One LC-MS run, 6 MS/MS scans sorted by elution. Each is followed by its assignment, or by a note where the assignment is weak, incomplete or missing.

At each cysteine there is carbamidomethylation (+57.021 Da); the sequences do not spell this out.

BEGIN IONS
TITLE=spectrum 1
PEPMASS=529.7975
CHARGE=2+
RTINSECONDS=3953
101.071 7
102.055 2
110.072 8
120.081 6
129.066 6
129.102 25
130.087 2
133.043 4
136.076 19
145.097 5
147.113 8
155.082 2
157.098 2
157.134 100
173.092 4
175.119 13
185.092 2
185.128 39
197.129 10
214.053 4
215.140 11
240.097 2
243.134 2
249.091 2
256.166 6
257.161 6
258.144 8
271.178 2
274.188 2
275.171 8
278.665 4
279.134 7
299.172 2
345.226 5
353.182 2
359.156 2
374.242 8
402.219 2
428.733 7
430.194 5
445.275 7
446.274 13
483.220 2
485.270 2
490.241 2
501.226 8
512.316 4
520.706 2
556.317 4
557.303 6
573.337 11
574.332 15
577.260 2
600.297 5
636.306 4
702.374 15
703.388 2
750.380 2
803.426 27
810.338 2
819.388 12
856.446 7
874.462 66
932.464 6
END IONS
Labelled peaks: 101.071 is imm Q; 102.055 is imm E; 129.102 is y1-H2O; 130.087 is y1-NH3; 145.097 is int(AT-CO); 147.113 is y1; 155.082 is int(AT-H2O); 157.134 is a2; 173.092 is int(AT); 185.128 is b2; 256.166 is b3; 257.161 is y2-H2O; 258.144 is y2-NH3; 275.171 is y2; 299.172 is int(QAV); 359.156 is int(TEQ); 374.242 is y3; 402.219 is y7²⁺; 428.733 is y8-H2O²⁺; 430.194 is int(ATEQ); 445.275 is y4; 485.270 is y9-H2O²⁺; 556.317 is y5-NH3; 573.337 is y5; 702.374 is y6; 803.426 is y7; 856.446 is y8-H2O; 874.462 is y8
Proposed sequence: AIATEQAVQK - 99%
Intensity explained: 66%
Protein's organism: Homo sapiens

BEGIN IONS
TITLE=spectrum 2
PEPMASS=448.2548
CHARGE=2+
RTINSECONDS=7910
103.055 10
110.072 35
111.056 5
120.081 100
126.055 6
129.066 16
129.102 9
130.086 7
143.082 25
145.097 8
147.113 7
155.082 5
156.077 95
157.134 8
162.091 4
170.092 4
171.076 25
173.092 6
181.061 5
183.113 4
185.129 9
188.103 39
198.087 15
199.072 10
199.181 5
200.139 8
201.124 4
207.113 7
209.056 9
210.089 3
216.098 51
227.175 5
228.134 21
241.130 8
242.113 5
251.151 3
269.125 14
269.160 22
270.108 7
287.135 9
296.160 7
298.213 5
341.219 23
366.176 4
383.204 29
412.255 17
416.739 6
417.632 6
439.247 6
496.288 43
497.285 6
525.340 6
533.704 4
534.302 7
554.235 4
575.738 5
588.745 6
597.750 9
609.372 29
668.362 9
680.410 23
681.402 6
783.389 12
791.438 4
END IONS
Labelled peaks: 110.072 is imm H; 145.097 is int(TA-CO); 155.082 is int(TA-H2O); 156.077 is y1; 157.134 is int(AI-CO); 173.092 is int(TA); 185.129 is int(AI); 188.103 is a2; 198.087 is b2-H2O; 199.072 is b2-NH3; 199.181 is int(II-CO); 200.139 is int(IN-CO); 216.098 is b2; 227.175 is int(II); 228.134 is int(IN); 251.151 is y2-H2O; 269.125 is b3-H2O; 269.160 is y2; 270.108 is b3-NH3; 287.135 is b3; 298.213 is int(AII); 341.219 is int(IIN); 366.176 is y3-NH3; 383.204 is y3; 412.255 is int(AIIN); 439.247 is p-H2O²⁺; 496.288 is y4; 609.372 is y5; 680.410 is y6
Proposed sequence: NTAIINIH - 99%
Intensity explained: 61%
Protein's organism: Homo sapiens

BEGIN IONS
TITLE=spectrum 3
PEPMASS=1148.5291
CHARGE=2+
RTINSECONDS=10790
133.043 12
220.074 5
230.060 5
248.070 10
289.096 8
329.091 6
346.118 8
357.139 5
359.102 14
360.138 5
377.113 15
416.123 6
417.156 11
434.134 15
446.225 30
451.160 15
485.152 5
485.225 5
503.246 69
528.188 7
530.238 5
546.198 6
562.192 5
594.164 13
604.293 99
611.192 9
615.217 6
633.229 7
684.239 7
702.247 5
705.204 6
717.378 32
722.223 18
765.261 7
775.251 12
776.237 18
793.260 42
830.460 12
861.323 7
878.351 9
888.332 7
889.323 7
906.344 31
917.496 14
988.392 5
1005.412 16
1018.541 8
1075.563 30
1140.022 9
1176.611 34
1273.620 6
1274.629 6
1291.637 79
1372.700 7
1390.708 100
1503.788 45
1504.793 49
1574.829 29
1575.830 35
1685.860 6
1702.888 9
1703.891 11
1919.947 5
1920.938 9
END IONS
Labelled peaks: 133.043 is a1; 220.074 is a2; 230.060 is b2-H2O; 248.070 is b2; 289.096 is int(CQ); 346.118 is int(GCQ); 357.139 is int(GPSD); 359.102 is b3-H2O; 377.113 is b3; 416.123 is b4-H2O; 417.156 is int(GCQA); 434.134 is b4; 446.225 is y4; 503.246 is y5; 594.164 is b5; 604.293 is y6; 705.204 is b6-NH3; 717.378 is y7; 722.223 is b6; 765.261 is a7; 775.251 is b7-H2O; 776.237 is b7-NH3; 793.260 is b7; 830.460 is y8; 878.351 is a8; 888.332 is b8-H2O; 889.323 is b8-NH3; 906.344 is b8; 917.496 is y9; 988.392 is b9-NH3; 1005.412 is b9; 1018.541 is y10; 1075.563 is y11; 1176.611 is y12; 1273.620 is y13-H2O; 1274.629 is y13-H2O+i; 1291.637 is y13; 1372.700 is y14-H2O; 1390.708 is y14; 1503.788 is y15; 1504.793 is y15+i; 1574.829 is y16; 1575.830 is y16+i; 1685.860 is y17-NH3; 1702.888 is y17; 1703.891 is y17+i; 1919.947 is y19; 1920.938 is y19+i
Proposed sequence: CSEGCQAIVDTGTSLITGPSDK - 99%
Intensity explained: 90%
Protein's organism: Homo sapiens

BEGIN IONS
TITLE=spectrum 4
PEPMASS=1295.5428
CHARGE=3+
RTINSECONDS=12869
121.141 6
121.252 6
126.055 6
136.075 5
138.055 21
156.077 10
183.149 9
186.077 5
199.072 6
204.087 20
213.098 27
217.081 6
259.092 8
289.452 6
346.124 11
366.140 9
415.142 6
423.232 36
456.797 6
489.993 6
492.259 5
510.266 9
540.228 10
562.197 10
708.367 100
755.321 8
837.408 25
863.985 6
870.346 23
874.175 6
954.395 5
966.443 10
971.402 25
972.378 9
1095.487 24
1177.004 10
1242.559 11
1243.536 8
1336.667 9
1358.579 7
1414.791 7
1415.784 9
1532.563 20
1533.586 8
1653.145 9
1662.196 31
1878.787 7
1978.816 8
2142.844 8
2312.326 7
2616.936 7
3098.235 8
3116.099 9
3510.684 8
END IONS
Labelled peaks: 136.075 is imm Y; 156.077 is y1; 199.072 is b2-H2O; 213.098 is y2; 217.081 is b2; 259.092 is int(EE); 346.124 is int(SEE); 415.142 is b4-H2O; 423.232 is y4; 492.259 is y5-H2O; 510.266 is y5; 540.228 is int(PPSEE); 562.197 is b5; 708.367 is y7; 837.408 is y8; 966.443 is y9; 972.378 is b9; 1095.487 is y10; 1242.559 is y11; 1532.563 is b14; 1978.816 is y17
Proposed sequence: ESSEEPPSEESQDTPIYTEFDEDFEEEPTSPIGH selected as M+1 - 90%
Intensity explained: 52%
Protein's organism: Homo sapiens

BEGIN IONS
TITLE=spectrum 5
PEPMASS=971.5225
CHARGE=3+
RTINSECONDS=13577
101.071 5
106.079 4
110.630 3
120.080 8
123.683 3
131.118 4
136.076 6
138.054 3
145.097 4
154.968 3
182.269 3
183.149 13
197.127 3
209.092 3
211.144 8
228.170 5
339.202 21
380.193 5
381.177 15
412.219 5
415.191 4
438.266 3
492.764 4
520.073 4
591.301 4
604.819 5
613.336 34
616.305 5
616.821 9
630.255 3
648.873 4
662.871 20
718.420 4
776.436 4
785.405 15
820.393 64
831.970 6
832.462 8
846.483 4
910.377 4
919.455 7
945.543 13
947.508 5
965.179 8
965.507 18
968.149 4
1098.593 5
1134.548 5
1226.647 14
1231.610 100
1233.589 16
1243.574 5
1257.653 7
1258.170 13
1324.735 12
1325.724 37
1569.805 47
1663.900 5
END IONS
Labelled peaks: 101.071 is a1; 120.080 is imm F; 183.149 is int(PL-CO); 197.127 is int(VP); 209.092 is b2-NH3; 211.144 is int(PL); 339.202 is int(PLQ); 380.193 is b4-H2O; 381.177 is b4-NH3; 412.219 is int(PSQV); 438.266 is int(LQVP); 492.764 is b10-H2O²⁺; 613.336 is b12-H2O²⁺; 616.305 is y11²⁺; 662.871 is b13-H2O²⁺; 785.405 is y14²⁺; 820.393 is y7; 831.970 is b16-H2O²⁺; 832.462 is b16-NH3²⁺; 919.455 is y8; 965.179 is p-H2O³⁺; 965.507 is p-NH3³⁺; 1098.593 is b11-NH3; 1134.548 is y10; 1226.647 is b12-NH3; 1231.610 is y11; 1257.653 is y23²⁺; 1324.735 is b13-H2O; 1325.724 is b13-NH3; 1569.805 is y14; 1663.900 is b16-NH3
Proposed sequence: QPATPLTVGHLQVPLQPSQVPQFSEGR selected as M+1 - 60%

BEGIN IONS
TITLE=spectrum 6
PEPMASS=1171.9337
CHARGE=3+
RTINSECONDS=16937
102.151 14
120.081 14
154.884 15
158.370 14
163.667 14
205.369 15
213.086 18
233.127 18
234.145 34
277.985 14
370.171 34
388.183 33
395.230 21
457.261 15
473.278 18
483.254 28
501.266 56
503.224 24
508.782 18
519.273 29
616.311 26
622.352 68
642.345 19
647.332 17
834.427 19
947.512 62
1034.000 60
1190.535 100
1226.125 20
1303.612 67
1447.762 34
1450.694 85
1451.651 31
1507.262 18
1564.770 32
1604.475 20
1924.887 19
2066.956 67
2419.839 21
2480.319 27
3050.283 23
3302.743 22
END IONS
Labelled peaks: 120.081 is imm F; 213.086 is int(PD); 234.145 is y2; 370.171 is b5-H2O; 388.183 is b5; 395.230 is int(LPSP); 483.254 is b6-H2O; 501.266 is b6; 519.273 is y5; 622.352 is int(PSPILN); 647.332 is y6; 1034.000 is y17²⁺; 1190.535 is y10; 1303.612 is y11; 1447.762 is b15; 1450.694 is y12; 1507.262 is y26²⁺; 2066.956 is y17
Proposed sequence: SSAAALPSPILNPDIPYN(deam)QLFINNEWQDAVSK - 40%; or SSAAALPSPILNPDIPYNQ(deam)LFINNEWQDAVSK - 25%; or SSAAALPSPILNPDIPYNQLFINNEWQDAVSK selected as M+1 - 20%
Protein's organism: Homo sapiens

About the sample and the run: Sample: Homo sapiens. Conditions of this sample: fraction: 05. Note that fragmentation was by HCD.